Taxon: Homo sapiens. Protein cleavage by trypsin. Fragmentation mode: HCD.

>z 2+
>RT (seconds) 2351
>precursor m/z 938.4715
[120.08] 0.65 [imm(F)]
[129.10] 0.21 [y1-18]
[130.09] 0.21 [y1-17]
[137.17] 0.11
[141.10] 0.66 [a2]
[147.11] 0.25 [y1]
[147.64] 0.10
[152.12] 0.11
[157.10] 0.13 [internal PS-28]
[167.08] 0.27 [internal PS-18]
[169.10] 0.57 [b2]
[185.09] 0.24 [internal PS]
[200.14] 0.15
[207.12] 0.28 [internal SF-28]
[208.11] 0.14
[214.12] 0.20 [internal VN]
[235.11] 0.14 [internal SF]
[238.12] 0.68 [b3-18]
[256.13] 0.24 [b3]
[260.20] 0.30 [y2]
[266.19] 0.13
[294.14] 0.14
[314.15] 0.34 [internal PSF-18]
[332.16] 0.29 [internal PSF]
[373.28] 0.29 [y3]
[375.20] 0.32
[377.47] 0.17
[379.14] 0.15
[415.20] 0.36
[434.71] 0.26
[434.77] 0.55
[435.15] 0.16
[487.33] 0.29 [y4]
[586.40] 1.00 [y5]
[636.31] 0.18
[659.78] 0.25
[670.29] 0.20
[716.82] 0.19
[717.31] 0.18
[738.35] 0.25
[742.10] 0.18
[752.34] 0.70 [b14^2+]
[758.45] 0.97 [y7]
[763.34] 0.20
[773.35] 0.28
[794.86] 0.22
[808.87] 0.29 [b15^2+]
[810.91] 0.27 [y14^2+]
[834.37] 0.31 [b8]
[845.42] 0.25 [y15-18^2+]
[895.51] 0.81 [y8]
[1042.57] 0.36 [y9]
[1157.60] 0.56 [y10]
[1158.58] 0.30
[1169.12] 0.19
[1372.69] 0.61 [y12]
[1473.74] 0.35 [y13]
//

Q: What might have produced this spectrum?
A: APSFTSQDFHGDVNLLK, 0.99

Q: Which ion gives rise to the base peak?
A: m/z 586.40 is identified as y5, representing the last 5 residues (VNLLK), charge 1+.

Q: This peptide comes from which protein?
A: piRNA biogenesis protein EXD1 (EXD1, Q8NHP7), residues 365 to 381.

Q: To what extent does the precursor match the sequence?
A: Calculated m/z: 938.4654; error: +6.5 ppm.

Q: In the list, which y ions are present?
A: y1, y2, y3, y4, y5, y7, y8, y9, y10, y12, y13 and y14.